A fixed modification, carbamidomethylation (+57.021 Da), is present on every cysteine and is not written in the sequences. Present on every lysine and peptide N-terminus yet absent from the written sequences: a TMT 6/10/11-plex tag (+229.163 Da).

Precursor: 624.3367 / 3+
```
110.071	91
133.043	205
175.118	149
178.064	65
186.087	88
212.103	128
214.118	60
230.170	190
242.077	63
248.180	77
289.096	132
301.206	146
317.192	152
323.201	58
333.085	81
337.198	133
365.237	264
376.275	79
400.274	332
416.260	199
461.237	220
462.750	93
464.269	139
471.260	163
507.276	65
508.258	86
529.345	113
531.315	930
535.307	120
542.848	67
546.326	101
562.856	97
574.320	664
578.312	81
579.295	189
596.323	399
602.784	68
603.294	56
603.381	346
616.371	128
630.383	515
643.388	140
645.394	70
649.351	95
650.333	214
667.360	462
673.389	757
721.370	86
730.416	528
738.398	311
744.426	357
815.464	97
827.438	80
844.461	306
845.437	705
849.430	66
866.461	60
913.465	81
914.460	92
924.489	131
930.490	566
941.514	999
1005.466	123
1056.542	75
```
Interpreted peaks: 175.118: y1, 317.192: y3, 416.260: y4, 529.345: y5, 643.388: y6, 730.416: y7, 844.461: y8, 941.514: y9, 471.260: y9²⁺, 1056.542: y10, 301.206: b1, 400.274: b2, 531.315: b3, 630.383: b4, 744.426: b5, 815.464: b6, 930.490: b7, 827.438: y8-NH3, 924.489: y9-NH3, 462.750: y9-NH3²⁺, 913.465: b7-NH3, 186.087: int(NA), 212.103: int(PN), 214.118: int(VN), 230.170: whole tag, 914.460: b7-NH3 isotope
ID: AVMVNADPNSNLVAAR (99%)
Theoretical neutral mass: 1869.9934 Da | Share of listed intensity explained: 49% | Backbone bonds with an ion: 14 of 15 | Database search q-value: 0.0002 | Taxon: Chaetomium thermophilum

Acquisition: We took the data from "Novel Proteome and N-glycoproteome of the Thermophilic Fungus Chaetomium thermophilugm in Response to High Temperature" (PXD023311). The sample is from Thermochaetoides thermophila. Sample conditions: strain: CGMCC 3.17990; material: mycelium; medium: CCM medium; time: 3 days growth; temperature: 30, 50 and 55 °C mixed in one TMT set; fraction: 10. Digestion was done with trypsin. Setup: Q Exactive Plus, HCD.